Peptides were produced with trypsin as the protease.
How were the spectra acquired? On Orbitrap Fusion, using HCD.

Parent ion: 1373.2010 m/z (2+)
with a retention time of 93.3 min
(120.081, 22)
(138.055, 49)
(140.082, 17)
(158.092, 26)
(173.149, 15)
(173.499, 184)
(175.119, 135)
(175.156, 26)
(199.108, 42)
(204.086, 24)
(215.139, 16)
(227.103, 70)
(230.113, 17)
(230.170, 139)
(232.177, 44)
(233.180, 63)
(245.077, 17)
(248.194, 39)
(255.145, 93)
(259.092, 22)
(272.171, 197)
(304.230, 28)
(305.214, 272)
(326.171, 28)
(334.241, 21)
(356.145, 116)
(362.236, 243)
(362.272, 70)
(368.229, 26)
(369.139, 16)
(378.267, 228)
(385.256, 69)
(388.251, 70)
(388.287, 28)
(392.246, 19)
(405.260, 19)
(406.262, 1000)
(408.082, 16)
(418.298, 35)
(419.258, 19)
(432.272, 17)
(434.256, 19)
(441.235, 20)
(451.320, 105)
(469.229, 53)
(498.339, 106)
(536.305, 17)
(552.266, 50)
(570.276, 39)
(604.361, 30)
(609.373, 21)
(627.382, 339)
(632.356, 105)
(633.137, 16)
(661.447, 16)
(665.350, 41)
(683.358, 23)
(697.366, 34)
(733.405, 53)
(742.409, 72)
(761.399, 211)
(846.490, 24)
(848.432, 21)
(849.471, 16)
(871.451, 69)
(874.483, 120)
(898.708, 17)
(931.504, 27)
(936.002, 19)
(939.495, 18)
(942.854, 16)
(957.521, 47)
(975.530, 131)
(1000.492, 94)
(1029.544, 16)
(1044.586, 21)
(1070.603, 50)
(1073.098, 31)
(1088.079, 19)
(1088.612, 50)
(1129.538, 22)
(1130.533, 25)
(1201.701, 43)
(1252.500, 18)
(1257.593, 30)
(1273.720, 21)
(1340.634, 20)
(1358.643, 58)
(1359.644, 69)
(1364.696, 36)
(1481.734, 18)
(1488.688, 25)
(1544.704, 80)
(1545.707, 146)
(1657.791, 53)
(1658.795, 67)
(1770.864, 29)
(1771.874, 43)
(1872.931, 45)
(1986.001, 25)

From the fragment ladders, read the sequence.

Taking the precursor at m/z 1373.2010 with its charge of 2+, we get a neutral mass of 2744.387 Da.

The y series is read from the C-terminus and starts from water plus a proton (19.018):
y1 175.119: +156.101 = R
y2 272.171: +97.052 = P
y3 385.256: +113.085 = L/I
y4 498.339: +113.083 = L/I
y5 627.382: +129.043 = E
y6 742.409: +115.027 = D
y7 871.451: +129.042 = E
y8 1000.492: +129.041 = E
y9 1129.538: +129.046 = E
y10 1257.593: +128.055 = Q
y11 1358.643: +101.050 = T
y? 1544.704: +186.061 = possibly W, or A + D, or E + G (order not shown)
y? 1657.791: +113.087 = L/I
y? 1770.864: +113.073 = L/I
Subtracting the last y ion from MH+: 974.53 = an unresolved gap

b series, N-terminal end first, starting from the mass of a proton (1.007):
b1 406.262: +405.255 = T with the terminal +304.21
b3 632.356: +226.094 = possibly E + P (order not shown)
b4 761.399: +129.043 = E
b5 874.483: +113.084 = L/I
b6 975.530: +101.047 = T
b7 1088.612: +113.082 = L/I
b8 1201.701: +113.089 = L/I

So far the sequence reads [+304.2071]-T(226.094 Da)ELTLL(186.061 Da)TQEEEDELLPR, with masses in place of the unread parts. I and L are not distinguished.

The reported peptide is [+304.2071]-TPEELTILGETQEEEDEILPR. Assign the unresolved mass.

PE accounts for the 226.094 gap (calc. 226.095).
GE accounts for the 186.061 gap (calc. 186.064).
Total: 2744.393 Da calculated, 2744.387 Da from the precursor.

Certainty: 99%
Fragment matches:
mz,ion
175.119,y1 +R
272.171,y2 +P
385.256,y3 +L
498.339,y4 +I
627.382,y5 +E
742.409,y6 +D
871.451,y7 +E
1000.492,y8 +E
1129.538,y9 +E
1257.593,y10 +Q
1358.643,y11 +T
1544.704,y13 +GE
1657.791,y14 +L
1770.864,y15 +I
406.262,b1 +[+304.2071]-T
632.356,b3 +PE
761.399,b4 +E
874.483,b5 +L
975.530,b6 +T
1088.612,b7 +I
1201.701,b8 +L
158.092,y1-NH3
255.145,y2-NH3
368.229,y3-NH3
609.373,y5-H2O
1340.634,y11-H2O
957.521,b6-H2O
1070.603,b7-H2O
1986.001,b15-H2O
378.267,a1
604.361,a3
733.405,a4
846.490,a5
1364.696,precursor-NH3++
199.108,int. PE-CO
215.139,int. LT
227.103,int. PE
230.113,int. TQ
245.077,int. ED
259.092,int. EE
356.145,int. PEE
469.229,int. PEEL
570.276,int. PEELT
683.358,int. PEELTI
305.214,tag ion
1130.533,y9 13C
1359.644,y11 13C
1545.707,y13 13C
1658.795,y14 13C
1771.874,y15 13C